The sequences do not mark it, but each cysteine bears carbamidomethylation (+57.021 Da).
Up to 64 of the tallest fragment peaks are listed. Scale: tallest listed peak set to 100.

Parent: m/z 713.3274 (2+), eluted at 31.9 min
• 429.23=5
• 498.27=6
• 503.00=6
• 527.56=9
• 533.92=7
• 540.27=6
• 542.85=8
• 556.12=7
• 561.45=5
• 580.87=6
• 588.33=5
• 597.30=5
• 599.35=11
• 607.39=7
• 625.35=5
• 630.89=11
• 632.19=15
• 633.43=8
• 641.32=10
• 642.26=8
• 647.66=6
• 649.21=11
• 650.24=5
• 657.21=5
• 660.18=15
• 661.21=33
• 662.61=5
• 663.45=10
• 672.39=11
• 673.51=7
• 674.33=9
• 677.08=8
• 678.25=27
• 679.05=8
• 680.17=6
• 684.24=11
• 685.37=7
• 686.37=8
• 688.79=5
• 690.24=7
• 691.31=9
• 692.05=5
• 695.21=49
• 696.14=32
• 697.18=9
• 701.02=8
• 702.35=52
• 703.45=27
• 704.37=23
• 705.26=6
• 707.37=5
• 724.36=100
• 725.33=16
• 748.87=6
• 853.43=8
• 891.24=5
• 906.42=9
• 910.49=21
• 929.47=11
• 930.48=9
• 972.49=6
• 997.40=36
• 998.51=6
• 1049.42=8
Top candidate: IDAESGEPSYTTR (99%)
Modifications: none
Error: -1.2 ppm
Backbone bonds with an ion: 7 of 12
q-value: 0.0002
Observed mass: 1424.640 Da
Order not fixed by the main ion series: I1-D2, A3-E4, P8-S9, T11-R13
Labelled peaks:
724.36 y6
702.35 b7
997.40 y9
703.45 b7 iso1
910.49 y8
725.33 y6 iso1
684.24 b7-H2O
599.35 y11++
1049.42 b10
853.43 y7
540.27 y4
998.51 y9 iso1
498.27 b5-H2O
429.23 b4
707.37 y6-NH3

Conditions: Digestion protease: trypsin. These are CID spectra. Fragments were measured at unit resolution, so match them within 0.5 m/z.